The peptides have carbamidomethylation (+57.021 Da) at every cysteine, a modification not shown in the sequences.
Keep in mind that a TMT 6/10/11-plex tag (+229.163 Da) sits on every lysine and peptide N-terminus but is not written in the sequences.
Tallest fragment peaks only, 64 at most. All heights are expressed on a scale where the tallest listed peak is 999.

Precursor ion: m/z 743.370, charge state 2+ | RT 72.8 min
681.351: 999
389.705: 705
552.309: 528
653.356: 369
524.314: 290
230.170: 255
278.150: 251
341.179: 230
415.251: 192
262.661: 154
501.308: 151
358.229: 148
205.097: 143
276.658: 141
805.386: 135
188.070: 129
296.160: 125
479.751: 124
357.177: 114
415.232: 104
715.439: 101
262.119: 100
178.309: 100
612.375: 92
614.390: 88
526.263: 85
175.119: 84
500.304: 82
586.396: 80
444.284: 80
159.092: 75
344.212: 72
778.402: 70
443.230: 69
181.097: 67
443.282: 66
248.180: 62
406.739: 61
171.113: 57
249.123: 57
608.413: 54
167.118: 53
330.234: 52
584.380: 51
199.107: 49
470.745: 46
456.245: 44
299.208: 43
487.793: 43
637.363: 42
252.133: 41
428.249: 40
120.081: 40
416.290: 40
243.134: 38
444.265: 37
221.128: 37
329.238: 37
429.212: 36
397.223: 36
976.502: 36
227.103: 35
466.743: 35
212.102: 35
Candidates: {"QGHEPPTFTGW": "99%"}
Modified residues: only the fixed ones
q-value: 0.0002
Residues the ladder does not order: P6-T7, F8-T9
Identified fragments:
* 205.097 = y1
* 262.119 = y2
* 805.386 = y7
* 358.229 = b1
* 415.251 = b2
* 552.309 = b3
* 681.351 = b4
* 778.402 = b5
* 389.705 = b5²⁺
* 976.502 = b7
* 479.751 = b7-H2O²⁺
* 330.234 = a1
* 524.314 = a3
* 653.356 = a4
* 171.113 = internal PT-CO
* 181.097 = internal PT-H2O
* 199.107 = internal PT
* 221.128 = internal TF-CO
* 227.103 = internal EP
* 249.123 = internal TF
* 278.150 = internal PPT-H2O
* 296.160 = internal PPT
* 443.230 = internal PPTF
* 120.081 = imm. F
* 159.092 = imm. W
* 230.170 = intact tag

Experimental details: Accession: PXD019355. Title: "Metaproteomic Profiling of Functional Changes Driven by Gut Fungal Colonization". Taxon: Mus musculus. Sample conditions: material: jejunal tissue. Enzymatic digestion was performed using trypsin. MS instrument: Orbitrap Fusion Lumos | fragmentation: HCD.